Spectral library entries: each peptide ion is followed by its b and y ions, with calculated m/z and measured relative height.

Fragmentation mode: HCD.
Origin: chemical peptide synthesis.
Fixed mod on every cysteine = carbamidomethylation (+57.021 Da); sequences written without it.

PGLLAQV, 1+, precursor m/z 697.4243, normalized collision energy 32
155.081: 260 b2
246.145: 90 y2
268.166: 1000 b3
317.182: 50 y3
381.250: 450 b4
430.266: 30 y4
452.287: 410 b5
543.350: 10 y5
580.345: 200 b6
600.372: 30 y6

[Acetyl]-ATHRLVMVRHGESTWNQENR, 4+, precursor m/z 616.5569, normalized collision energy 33
175.119: 150 y1
254.635: 60 b4(2+)
273.635: 30 y4(2+)
289.162: 370 y2
311.177: 90 b5(2+)
330.657: 60 y5(2+)
352.162: 20 b3
360.711: 100 b6(2+)
418.204: 390 y3
423.696: 30 y6(2+)
426.231: 20 b7(2+)
434.240: 30 b11(3+)
477.254: 160 b12(3+)
506.265: 140 b13(3+)
508.263: 50 b4
539.947: 40 b14(3+)
546.263: 560 y4
553.816: 70 b9(2+)
601.974: 40 b15(3+)
621.347: 30 b5
622.346: 60 b10(2+)
639.988: 50 b16(3+)
650.856: 60 b11(2+)
660.306: 1000 y5
715.378: 340 b12(2+)
720.415: 30 b6
750.375: 270 y18(3+)
758.894: 220 b13(2+)
784.058: 90 y19(3+)
809.418: 630 b14(2+)
846.385: 200 y6
851.456: 30 b7
872.403: 50 y14(2+)
902.457: 180 b15(2+)
959.479: 110 b16(2+)

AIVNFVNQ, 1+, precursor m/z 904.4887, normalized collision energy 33
147.076: 160 y1
185.128: 540 b2
261.119: 620 y2
284.197: 350 b3
360.188: 110 y3
398.240: 440 b4
507.256: 60 y4
545.308: 1000 b5
644.377: 100 b6
758.420: 30 b7

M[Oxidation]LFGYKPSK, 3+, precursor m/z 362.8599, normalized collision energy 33
147.113: 320 y1
166.102: 200 y3(2+)
230.150: 20 y4(2+)
234.145: 580 y2
261.127: 30 b2
311.682: 40 y5(2+)
331.198: 1000 y3
340.192: 150 y6(2+)
408.195: 20 b3
413.727: 80 y7(2+)
459.293: 130 y4
622.356: 30 y5
679.377: 140 y6
826.446: 10 y7

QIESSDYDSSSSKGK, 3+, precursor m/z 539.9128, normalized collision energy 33
147.113: 161 y1
204.134: 247 y2
242.150: 123 b2
253.650: 49 y5(2+)
297.166: 111 y6(2+)
332.229: 148 y3
340.682: 284 y7(2+)
371.193: 62 b3
398.196: 247 y8(2+)
419.261: 222 y4
479.727: 457 y9(2+)
506.293: 506 y5
537.241: 271 y10(2+)
580.757: 457 y11(2+)
593.325: 605 y6
624.273: 975 y12(2+)
660.284: 148 b6
680.357: 1000 y7
688.794: 420 y13(2+)
736.313: 49 b14(2+)
795.384: 876 y8
958.448: 271 y9
1073.475: 148 y10
1160.507: 86 y11

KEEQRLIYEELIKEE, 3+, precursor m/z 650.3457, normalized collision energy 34
148.060: 389 y1
258.145: 139 b2
277.103: 139 y2
336.177: 83 b5(2+)
387.187: 83 b3
392.719: 111 b6(2+)
405.198: 722 y3
449.261: 194 b7(2+)
518.282: 167 y4
530.793: 111 b8(2+)
595.314: 389 b9(2+)
631.366: 56 y5
659.836: 1000 b10(2+)
671.347: 56 b5
716.378: 694 b11(2+)
760.409: 56 y6
772.920: 250 b12(2+)
781.925: 56 y12(2+)
784.431: 56 b6
846.446: 83 y13(2+)
889.451: 56 y7
897.515: 139 b7
901.488: 28 b14(2+)
910.967: 139 y14(2+)
1052.515: 56 y8
1060.579: 56 b8
1318.664: 83 b10
1431.748: 56 b11

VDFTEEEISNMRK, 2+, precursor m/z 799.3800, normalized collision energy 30
147.113: 40 y1
215.103: 350 b2
303.214: 100 y2
362.171: 200 b3
434.254: 60 y3
463.219: 160 b4
503.753: 40 y8(2+)
548.297: 210 y4
568.274: 110 y9(2+)
592.261: 60 b5
618.798: 490 y10(2+)
635.329: 960 y5
692.332: 1000 y11(2+)
721.304: 60 b6
748.413: 520 y6
749.846: 390 y12(2+)
850.346: 60 b7
877.456: 610 y7
1006.499: 880 y8
1135.541: 790 y9
1236.589: 510 y10
1383.657: 180 y11